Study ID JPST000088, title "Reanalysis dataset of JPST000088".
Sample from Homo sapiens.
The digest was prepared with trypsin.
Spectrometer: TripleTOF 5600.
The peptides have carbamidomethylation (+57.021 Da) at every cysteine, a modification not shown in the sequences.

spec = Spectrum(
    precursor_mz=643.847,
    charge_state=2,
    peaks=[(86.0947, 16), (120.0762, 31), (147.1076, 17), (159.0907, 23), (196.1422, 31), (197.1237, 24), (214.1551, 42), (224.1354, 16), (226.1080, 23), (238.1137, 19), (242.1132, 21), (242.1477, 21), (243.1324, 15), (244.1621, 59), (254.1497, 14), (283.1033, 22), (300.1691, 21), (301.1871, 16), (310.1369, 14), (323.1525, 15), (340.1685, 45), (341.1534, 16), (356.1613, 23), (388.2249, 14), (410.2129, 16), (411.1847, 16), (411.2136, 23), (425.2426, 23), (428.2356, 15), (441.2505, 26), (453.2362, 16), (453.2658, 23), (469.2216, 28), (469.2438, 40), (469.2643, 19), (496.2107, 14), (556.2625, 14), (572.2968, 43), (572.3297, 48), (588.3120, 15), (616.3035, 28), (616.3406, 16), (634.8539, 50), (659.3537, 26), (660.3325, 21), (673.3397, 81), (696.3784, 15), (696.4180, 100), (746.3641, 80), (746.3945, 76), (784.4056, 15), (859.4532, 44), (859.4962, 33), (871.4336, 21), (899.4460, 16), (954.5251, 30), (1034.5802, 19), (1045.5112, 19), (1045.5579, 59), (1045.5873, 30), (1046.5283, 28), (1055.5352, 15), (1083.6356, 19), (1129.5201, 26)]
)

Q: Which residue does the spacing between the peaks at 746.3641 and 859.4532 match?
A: The distance between the peaks is 113.0891, which fits the residue mass of leucine or isoleucine (L/I), 113.0841.

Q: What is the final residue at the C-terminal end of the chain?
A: Lysine (K)

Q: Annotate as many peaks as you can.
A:
244.1621 y(2)
301.1871 y(3)
388.2249 y(4)
572.2968 y(6)
746.3641 y(8)
859.4532 y(9)
1045.5112 y(10)
242.1477 b(2)
428.2356 b(3)
899.4460 b(8)
224.1354 b(2)-H2O
410.2129 b(3)-H2O
214.1551 a(2)
242.1132 int SGP
86.0947 imm(L/I)
159.0907 imm(W)

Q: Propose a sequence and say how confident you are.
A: QIWLSSPSSGPK, confident, 99%

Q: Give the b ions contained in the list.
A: b2, b3 and b8.

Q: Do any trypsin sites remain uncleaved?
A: Zero.

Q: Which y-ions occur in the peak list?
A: y2, y3, y4, y6, y8, y9 and y10.